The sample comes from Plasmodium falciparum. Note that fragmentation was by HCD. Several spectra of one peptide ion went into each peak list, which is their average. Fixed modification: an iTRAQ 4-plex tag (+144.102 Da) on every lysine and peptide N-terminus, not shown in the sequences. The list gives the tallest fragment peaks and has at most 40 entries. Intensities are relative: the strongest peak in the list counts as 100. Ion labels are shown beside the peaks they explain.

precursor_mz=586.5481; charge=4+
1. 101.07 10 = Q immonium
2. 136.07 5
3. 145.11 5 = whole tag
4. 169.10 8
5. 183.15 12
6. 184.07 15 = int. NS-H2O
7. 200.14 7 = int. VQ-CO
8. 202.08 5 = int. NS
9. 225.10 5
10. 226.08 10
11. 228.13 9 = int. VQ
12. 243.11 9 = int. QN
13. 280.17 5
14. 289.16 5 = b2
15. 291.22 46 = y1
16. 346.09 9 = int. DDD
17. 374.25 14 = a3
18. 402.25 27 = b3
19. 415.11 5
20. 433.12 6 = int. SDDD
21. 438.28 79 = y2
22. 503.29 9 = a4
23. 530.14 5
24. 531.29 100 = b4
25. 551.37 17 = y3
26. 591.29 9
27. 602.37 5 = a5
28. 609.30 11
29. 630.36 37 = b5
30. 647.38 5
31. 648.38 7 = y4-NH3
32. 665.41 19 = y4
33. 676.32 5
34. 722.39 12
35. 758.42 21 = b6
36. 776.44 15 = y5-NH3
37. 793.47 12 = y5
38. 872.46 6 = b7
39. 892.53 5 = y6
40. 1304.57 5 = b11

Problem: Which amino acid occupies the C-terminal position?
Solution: K = lysine.

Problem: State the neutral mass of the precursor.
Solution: Result 2342.163 Da; calc: (m/z − 1.00728) × 4.

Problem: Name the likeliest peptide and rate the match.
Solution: SGLEVQNSDDDFVQNLFK
Confidence in the match: 99%
Lower-ranked matches: none in contention